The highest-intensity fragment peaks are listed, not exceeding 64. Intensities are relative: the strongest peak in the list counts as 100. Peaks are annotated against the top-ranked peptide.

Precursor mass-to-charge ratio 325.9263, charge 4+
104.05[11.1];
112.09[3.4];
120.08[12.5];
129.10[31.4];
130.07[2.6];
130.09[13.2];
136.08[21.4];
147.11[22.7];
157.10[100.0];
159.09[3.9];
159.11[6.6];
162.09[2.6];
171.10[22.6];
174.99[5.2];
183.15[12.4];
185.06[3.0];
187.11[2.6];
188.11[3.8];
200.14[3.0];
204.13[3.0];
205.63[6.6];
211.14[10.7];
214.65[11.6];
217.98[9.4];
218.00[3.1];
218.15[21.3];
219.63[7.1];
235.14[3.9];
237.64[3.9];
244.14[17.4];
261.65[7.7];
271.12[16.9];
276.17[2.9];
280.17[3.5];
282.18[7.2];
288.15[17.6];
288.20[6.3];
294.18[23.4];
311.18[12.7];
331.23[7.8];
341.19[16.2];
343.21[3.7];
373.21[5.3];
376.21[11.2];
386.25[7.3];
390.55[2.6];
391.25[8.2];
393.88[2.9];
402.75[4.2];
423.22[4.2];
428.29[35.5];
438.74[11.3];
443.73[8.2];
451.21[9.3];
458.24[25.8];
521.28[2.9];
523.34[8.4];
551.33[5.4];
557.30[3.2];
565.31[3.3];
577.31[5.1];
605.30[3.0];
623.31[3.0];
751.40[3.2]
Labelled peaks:
  147.11 y1 +K
  294.18 y2 +F
  565.31 y4 +RD
  751.40 y6 +SV
  376.21 y6²⁺
  390.55 y9³⁺ +RYV
  288.15 b2 +MR
  451.21 b3 +Y
  129.10 y1-H2O
  130.09 y1-NH3
  276.17 y2-H2O
  271.12 b2-NH3
  423.22 a3
  343.21 internal SVR
  458.24 internal SVRD
  104.05 imm(M)
  112.09 imm(R-NH3)
  120.08 imm(F)
  136.08 imm(Y)
ID: MRYVSVRDFK
Assignment confidence: confident
Error: +0.2 ppm
Matched intensity: 35%
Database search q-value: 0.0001
From protein: Activated RNA polymerase II transcriptional coactivator p15 (Sub1, P11031)
Protein's organism: Mus musculus
Observed mass: 1299.676 Da
Order taken from the database: S5-V6, R7-D8
Probable co-eluting peptide: RSPPIPLAK, charge 3, m/z 326.87; its peaks: y2 218.15, b2 244.14, y3 331.23, b3 341.19, y4 428.29, b5 551.33

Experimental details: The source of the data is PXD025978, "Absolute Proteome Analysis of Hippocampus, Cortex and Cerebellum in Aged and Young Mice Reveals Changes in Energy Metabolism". The sample comes from Mus musculus. Sample details: strain: C57BL/10J; extract: SDS lysate, MED FASP LysC and trypsin digest. Enzymatic digestion was performed using trypsin. MS/MS on Q Exactive HF, fragmentation by HCD.